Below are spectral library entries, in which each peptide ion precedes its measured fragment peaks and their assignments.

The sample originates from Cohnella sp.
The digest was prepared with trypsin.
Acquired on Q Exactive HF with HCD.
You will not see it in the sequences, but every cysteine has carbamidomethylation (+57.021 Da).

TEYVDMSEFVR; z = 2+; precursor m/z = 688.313
101.0718/27
102.0557/42 "imm. E"
104.0533/10 "imm. M"
110.0715/29
120.0815/66 "imm. F"
129.1026/51
130.0870/20
136.0762/84 "imm. Y"
144.0664/11
147.1133/23
155.0818/12
159.0924/16
160.0430/12
167.0818/9
168.0661/11
169.0982/11
169.1338/11
171.1135/12
175.1200/48 "y1"
176.0214/9
178.0535/25
185.0929/18
185.1654/12
187.1087/10
187.1447/47
199.1814/12
201.1247/14
203.1026/66 "a2"
210.0263/20
213.0877/9 "b2-H2O"
215.1397/20
216.3645/17
228.1348/9
231.0980/100 "b2"
233.1664/17
235.1442/29 "internal-YV-CO"
259.1093/12
260.1968/9
261.1572/10
263.1405/14 "internal-YV"
272.1638/12
274.1886/10 "y2"
303.4987/20
303.5412/11
394.1642/38 "b3"
409.2314/11
637.3323/25 "y5"
660.3823/9
670.3334/9
678.8365/19
679.3499/15
753.3798/9
768.3724/35 "y6"
772.3979/11
794.9255/9
825.3894/9
841.4144/9
883.3988/91 "y7"
904.4688/9
924.4595/12
924.9735/16
982.4689/59 "y8"
1124.5187/13
1145.5376/69 "y9"
Est. probability: 0.99

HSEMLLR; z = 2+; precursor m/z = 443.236
102.0555/18 "imm. E"
110.0718/67 "imm. H"
112.0876/8 "imm. R-NH3"
114.0918/8
115.0218/8
115.0876/7
116.0712/5
120.0813/17
125.0715/7
125.1077/18
126.0557/7
128.0707/5
128.1071/7
129.1024/38
130.0867/17
136.0760/18
143.0822/6
144.0660/6
147.1132/27
153.1025/13
156.0774/7
158.0928/9 "y1-NH3"
160.0430/11
167.0932/7
171.0772/9
175.1194/49 "y1"
176.0204/8
178.0535/27
181.0972/23
186.1249/5
189.0877/8
197.1288/5
210.0250/12
212.0419/5
217.0816/10
226.1209/6
231.1151/12
232.1118/14
232.1413/6
253.0934/7
269.1075/10
288.2031/14 "y2"
303.5078/8
335.1971/100
336.1291/12 "b3-H2O"
336.1964/7
354.1399/20 "b3"
381.7099/6
383.7076/8
392.7135/24
394.7188/7
401.2871/30 "y3"
421.2213/7
425.1138/17
425.2264/8
434.2320/32 "precursor-H2O++"
485.1831/7 "b4"
532.3286/67 "y4"
574.3059/6
608.2221/5
664.3682/5
669.3881/28
692.3690/7
775.4316/7
Est. probability: 0.85

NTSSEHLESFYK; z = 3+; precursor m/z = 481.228
101.0713/8
102.0557/18 "imm. E"
110.0719/69 "imm. H"
120.0813/36 "imm. F"
129.0658/12
129.1026/100 "y1-H2O"
130.0866/34 "y1-NH3"
134.9936/9
136.0762/53 "imm. Y"
143.0820/15
143.1183/9
147.1131/58 "y1"
159.0918/8
171.0763/21
171.1134/16
173.0926/9
173.1293/14
175.1198/28
176.0203/13
178.0541/8
183.1133/8
186.1247/8
187.1452/11
188.1033/23 "a2"
189.1242/8
194.0302/11
195.0891/11
201.1236/17
210.0261/8
215.1397/13
216.0986/13 "b2"
216.6860/11
219.1488/9
222.6556/8
225.0512/10
251.0307/40
293.1717/16
303.5321/14
310.1764/14 "y2"
358.6808/18
375.1946/9
446.5399/8
460.2161/16
462.2366/18 "y7++"
471.7433/12
472.2754/32
488.2838/9
501.0556/19
526.7595/9 "y8++"
544.2769/9 "y4"
560.3087/9
570.2743/25 "y9++"
585.3372/17
603.3380/10
604.3439/11
607.3141/8
613.7919/24 "y10++"
653.3158/13
655.3107/9 "y5-H2O"
664.3243/11 "y11++"
673.3226/17 "y5"
786.4027/16 "y6"
823.4364/18
832.4530/9
Est. probability: 0.99